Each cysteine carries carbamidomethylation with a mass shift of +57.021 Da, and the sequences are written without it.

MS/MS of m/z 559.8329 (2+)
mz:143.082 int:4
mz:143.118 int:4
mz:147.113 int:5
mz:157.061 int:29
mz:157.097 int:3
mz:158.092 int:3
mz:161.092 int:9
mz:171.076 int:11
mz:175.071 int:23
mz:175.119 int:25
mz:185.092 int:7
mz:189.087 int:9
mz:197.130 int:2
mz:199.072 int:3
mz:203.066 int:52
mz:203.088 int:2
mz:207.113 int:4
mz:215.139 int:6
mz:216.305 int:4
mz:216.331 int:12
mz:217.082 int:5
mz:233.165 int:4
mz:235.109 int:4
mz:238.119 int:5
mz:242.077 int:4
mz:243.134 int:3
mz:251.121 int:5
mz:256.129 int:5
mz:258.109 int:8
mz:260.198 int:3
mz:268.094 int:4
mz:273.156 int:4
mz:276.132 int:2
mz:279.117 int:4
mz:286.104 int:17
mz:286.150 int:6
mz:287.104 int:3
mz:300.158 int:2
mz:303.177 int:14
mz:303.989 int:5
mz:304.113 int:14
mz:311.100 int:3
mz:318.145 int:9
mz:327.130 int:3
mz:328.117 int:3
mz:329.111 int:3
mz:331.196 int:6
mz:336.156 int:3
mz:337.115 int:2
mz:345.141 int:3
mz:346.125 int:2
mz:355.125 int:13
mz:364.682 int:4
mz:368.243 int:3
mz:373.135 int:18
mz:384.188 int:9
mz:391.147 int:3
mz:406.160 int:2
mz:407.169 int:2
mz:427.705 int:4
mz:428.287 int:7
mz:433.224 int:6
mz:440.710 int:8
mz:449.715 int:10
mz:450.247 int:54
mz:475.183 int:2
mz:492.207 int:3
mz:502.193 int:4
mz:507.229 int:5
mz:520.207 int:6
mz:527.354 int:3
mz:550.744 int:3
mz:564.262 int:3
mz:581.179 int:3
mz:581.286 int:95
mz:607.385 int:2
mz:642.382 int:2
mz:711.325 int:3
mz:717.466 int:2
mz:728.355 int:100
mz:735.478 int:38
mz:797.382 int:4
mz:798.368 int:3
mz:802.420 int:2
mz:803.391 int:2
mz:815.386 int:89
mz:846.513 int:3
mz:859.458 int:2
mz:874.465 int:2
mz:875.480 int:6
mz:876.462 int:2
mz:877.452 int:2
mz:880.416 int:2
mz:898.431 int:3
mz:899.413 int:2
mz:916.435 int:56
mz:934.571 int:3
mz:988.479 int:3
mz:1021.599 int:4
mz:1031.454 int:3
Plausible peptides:
1) PSAQPPLPALK: 70%
Observed mass: 1117.651 Da
Peak assignments:
mz,ion
147.11,y1
157.10,a2
185.09,b2
238.12,b3-H2O
256.13,b3
260.20,y2
368.24,y7²⁺
384.19,b4
428.29,y4
735.48,y7
846.51,y8-NH3
859.46,b9
934.57,y9
1021.60,y10

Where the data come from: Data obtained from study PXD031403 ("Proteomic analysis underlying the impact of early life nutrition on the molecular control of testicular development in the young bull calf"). Sample species: Bos taurus. Experimental condition: material: testes parenchyma. Proteolysis was carried out with trypsin. Instrument: Q Exactive (fragmentation by HCD).